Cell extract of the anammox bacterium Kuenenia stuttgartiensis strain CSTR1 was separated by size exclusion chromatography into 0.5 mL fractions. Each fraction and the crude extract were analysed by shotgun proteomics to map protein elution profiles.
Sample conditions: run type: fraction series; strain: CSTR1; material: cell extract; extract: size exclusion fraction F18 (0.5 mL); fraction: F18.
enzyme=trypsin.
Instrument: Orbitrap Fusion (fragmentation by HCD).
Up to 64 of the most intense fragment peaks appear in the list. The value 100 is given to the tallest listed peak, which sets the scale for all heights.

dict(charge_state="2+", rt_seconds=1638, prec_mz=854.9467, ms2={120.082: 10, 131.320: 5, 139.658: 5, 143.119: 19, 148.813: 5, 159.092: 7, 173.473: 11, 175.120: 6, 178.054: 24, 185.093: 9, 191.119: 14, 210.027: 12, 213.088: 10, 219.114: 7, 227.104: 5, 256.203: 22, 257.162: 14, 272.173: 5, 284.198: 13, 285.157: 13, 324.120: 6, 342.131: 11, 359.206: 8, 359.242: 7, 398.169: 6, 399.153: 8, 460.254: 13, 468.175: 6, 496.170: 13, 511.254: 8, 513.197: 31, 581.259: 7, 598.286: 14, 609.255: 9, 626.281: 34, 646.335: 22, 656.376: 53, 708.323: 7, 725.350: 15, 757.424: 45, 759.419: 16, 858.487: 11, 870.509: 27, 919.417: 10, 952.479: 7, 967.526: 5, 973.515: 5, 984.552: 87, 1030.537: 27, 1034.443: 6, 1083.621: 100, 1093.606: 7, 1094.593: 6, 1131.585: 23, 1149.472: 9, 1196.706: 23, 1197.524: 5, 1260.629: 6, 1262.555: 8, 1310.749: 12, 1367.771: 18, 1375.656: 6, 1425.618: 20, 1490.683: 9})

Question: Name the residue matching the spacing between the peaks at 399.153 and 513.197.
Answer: Gap: 114.044 | Match: asparagine (N) | Residue mass: 114.043

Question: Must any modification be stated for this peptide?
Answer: None to report.

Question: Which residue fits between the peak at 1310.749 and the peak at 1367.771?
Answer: The observed gap, 57.022, agrees with the residue mass of glycine (G), 57.021.

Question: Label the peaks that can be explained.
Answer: {"175.120": "y1+ +R", "359.242": "y3+ +IA", "656.376": "y6+ +PAE", "757.424": "y7+ +T", "870.509": "y8+ +L", "984.552": "y9+ +N", "1083.621": "y10+ +V", "1196.706": "y11+ +I", "1310.749": "y12+ +N", "1367.771": "y13+ +G", "213.088": "b2+ +DP", "342.131": "b3+ +E", "399.153": "b4+ +G", "513.197": "b5+ +N", "626.281": "b6+ +I", "725.350": "b7+ +V", "952.479": "b9+ +NL", "967.526": "y9-NH3+", "324.120": "b3-H2O+", "496.170": "b5-NH3+", "609.255": "b6-NH3+", "708.323": "b7-NH3+", "185.093": "a2+", "598.286": "a6+", "227.104": "PE internal", "285.157": "GNI internal", "398.169": "PEGN internal", "511.254": "PEGNI internal"}

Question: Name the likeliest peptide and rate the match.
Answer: DPEGNIVNLTPAEIAR
Estimated confidence: 99%

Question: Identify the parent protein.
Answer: Sulfatase-modifying factor enzyme-like domain-containing protein (KsCSTR_17090, Q1Q231, Kuenenia stuttgartiensis), residues 114 to 129 (not unique: other genes encoding it, 1).

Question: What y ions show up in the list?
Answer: y1, y3, y6, y7, y8, y9, y10, y11, y12 and y13.

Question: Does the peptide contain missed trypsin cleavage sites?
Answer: No missed cleavages.